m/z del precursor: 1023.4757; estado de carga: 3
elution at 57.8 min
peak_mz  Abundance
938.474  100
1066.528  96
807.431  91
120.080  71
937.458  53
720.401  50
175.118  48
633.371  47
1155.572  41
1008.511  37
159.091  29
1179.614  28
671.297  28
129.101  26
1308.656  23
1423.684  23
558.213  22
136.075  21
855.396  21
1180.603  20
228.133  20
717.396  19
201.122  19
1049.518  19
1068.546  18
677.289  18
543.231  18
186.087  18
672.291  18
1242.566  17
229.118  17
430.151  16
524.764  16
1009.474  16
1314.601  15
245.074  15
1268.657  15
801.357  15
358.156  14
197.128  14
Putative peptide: ANDEQIFDWVEANLDEIQMSSPTFLR
Assignment confidence: near certain
Modified residues: none | Calculated monoisotopic mass: 3067.4233 Da | Mass error: -5.9 ppm | Share of listed intensity explained: 64% | Bonds covered: 13 of 25 | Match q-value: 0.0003 | Protein match: Eukaryotic translation initiation factor 4 gamma 3 (EIF4G3, O43432) | Position in protein: 1439-1464 | Species: Homo sapiens | Measured neutral mass: 3067.405 Da
Assignments: y8 938.474; y9 1066.528; y7 807.431; imm F 120.080; y6 720.401; y1 175.118; y5 633.371; imm W 159.091; y10 1179.614; b6 671.297; y11 1308.656; y12 1423.684; b5 558.213; internal-NL 228.133; internal-VE-28 201.122; b2 186.087; internal-VE 229.118; b4 430.151; y9-18^2 524.764; internal-DE 245.074

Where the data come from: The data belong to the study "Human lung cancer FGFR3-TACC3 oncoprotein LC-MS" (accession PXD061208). The analysed material came from Homo sapiens. Sample details: strain: A549; material: cell lysate immunoprecipitate; extract: anti-FLAG immunoprecipitation. Proteins were cut into peptides with trypsin. Fragmentation was carried out by HCD, with Orbitrap Exploris 480 as the instrument.